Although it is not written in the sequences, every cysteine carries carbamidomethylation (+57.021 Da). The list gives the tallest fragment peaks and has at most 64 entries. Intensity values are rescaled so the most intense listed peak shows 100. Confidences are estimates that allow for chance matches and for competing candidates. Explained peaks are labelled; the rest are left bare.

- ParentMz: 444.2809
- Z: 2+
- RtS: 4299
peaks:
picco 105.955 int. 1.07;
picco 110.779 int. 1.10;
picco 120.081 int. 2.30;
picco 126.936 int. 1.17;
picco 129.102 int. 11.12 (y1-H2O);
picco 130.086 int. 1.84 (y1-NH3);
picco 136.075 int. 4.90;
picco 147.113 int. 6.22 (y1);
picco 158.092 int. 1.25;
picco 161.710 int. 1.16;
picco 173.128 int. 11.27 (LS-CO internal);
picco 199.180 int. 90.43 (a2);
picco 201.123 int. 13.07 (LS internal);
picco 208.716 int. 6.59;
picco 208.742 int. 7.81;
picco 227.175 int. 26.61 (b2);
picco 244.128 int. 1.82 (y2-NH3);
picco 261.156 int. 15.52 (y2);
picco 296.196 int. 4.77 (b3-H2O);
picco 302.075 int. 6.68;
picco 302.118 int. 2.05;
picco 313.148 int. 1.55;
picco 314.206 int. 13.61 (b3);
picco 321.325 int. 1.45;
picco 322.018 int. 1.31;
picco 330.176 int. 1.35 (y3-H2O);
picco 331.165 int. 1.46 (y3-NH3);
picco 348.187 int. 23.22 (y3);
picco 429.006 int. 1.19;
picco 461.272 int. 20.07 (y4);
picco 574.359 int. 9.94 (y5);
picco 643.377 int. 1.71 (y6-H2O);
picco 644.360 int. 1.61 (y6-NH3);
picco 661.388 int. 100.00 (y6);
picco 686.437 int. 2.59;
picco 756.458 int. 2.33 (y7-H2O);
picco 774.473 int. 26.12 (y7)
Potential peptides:
1. ILSLLSNK, probability 99%
Chemical formula: C40H74N10O12; Monoisotopic mass: 886.5488 Da; Share of listed intensity explained: 90%; Backbone bonds with an ion: 7 of 7; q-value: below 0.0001; From protein: Transcriptional regulator (BSQ49_11390, A0A3Q8CEN1); Protein's organism: Liquorilactobacillus hordei; Observed mass: 886.547 Da

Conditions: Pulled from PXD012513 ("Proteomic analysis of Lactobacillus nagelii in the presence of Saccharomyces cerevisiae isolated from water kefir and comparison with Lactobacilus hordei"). Cultures TCA-precipitated, acetone washed, urea lysis with glass-bead disruption, DTT reduction, chloroacetamide alkylation, trypsin digestion, C18 desalting; nanoLC C18 120 min gradient on Q Exactive HF, data-dependent HCD, label-free. Experimental condition: organism: Liquorilactobacillus hordei; strain: TMW 1.1822; material: whole culture cells; treatment: none (single culture); time: 10 hour; medium: water kefir medium. For digestion, trypsin was used. Recorded with HCD fragmentation (instrument: Q Exactive HF).